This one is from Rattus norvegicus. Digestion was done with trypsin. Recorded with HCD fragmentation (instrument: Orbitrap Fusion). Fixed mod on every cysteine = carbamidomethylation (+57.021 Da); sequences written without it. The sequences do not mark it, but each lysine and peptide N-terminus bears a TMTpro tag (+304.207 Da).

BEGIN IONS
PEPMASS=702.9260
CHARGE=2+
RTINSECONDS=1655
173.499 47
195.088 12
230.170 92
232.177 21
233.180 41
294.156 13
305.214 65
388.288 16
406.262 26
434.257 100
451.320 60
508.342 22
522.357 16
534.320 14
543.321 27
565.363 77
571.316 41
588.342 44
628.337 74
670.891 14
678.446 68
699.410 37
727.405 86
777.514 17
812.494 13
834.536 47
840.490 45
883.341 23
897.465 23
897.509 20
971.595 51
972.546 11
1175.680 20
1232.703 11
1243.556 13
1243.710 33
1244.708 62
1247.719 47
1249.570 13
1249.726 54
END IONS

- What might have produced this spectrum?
  EHGVLGGK
Confidence: very strong, 99%
Not ruled out: nothing close

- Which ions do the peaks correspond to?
  int(HG) at 195.09 | int(HGV) at 294.16 | whole tag at 305.21 | a1 at 406.26 | b1 at 434.26 | y1 at 451.32 | y2 at 508.34 | a2 at 543.32 | y3 at 565.36 | b2 at 571.32 | b3 at 628.34 | y4 at 678.45 | a4 at 699.41 | b4 at 727.41 | y5 at 777.51 | a5 at 812.49 | y6 at 834.54 | b5 at 840.49 | b6 at 897.51 | y7 at 971.60

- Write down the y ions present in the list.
  y1, y2, y3, y4, y5, y6 and y7.

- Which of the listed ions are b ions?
  b1, b2, b3, b4, b5 and b6.

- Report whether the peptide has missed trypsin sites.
  No, none.

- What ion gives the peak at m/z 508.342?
  m/z 508.342 = y2; the last 2 residues (GK), charge 1+.